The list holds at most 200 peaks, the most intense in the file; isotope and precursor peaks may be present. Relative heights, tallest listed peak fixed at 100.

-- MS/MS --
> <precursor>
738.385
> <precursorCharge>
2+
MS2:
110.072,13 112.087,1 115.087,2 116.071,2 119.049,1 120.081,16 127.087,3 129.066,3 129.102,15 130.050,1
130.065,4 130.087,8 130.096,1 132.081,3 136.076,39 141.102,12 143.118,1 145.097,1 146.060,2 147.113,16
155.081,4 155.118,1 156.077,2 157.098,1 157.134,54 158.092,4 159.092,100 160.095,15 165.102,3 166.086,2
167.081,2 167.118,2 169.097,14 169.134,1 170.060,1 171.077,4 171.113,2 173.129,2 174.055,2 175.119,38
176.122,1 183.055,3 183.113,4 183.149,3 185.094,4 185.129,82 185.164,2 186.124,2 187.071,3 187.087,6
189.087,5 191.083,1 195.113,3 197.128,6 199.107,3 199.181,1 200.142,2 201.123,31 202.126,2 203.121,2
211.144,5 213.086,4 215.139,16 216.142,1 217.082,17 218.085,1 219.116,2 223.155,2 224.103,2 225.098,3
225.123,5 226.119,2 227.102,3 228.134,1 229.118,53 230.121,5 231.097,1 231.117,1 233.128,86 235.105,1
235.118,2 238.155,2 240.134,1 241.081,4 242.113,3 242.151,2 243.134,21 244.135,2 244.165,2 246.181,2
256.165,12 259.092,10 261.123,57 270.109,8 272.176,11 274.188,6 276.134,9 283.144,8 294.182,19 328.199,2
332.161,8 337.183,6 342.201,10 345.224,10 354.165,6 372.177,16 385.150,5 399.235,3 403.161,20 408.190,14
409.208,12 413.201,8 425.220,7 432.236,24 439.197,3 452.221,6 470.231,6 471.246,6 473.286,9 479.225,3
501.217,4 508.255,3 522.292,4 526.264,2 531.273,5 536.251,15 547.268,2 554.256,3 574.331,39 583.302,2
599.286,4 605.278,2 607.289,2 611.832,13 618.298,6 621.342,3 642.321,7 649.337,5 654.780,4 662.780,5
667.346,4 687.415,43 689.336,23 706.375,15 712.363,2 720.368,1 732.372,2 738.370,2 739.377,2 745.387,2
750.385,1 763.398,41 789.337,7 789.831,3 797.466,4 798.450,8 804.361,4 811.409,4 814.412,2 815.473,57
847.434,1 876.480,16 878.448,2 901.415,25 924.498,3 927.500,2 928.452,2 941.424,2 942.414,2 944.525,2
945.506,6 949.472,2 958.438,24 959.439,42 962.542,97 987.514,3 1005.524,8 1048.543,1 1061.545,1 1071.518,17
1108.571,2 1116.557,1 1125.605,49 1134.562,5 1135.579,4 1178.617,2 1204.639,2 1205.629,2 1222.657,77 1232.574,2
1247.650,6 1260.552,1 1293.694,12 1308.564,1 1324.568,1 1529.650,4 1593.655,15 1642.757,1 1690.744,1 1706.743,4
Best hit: VELEEIGPSIDFK
How sure: very high, 99%
Mods: none; Chemical formula: C67H106N14O23; Monoisotopic mass: 1474.7555 Da; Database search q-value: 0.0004
Interpreted peaks: imm. F = 120.081, y1-H2O = 129.102, y1-NH3 = 130.087, y1 = 147.113, a2 = 201.123, a2 M+1 = 202.126, b2 = 229.118, b2 M+1 = 230.121, y2 = 294.182, b3 = 342.201, y3 = 409.208, b4 = 471.246, y4 = 522.292, y6 = 706.375, y7-H2O = 745.387, y7 = 763.398, y8 = 876.480, y9-H2O = 987.514, y9 = 1005.524, y10-H2O = 1116.557, y10 = 1134.562, y11 = 1247.650

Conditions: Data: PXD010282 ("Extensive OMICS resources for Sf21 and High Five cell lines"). The study covers Spodoptera frugiperda and Trichoplusia ni. Recorded for this sample: strain: Sf21; material: cells; extract: tryptic peptides, high pH reversed-phase prefractionated; method: MaxQuant Andromeda peak list, HCD FTMS. Enzyme used for proteolysis: trypsin. Processing: isotope clusters collapsed and converted to charge 1; other peaks left as measured.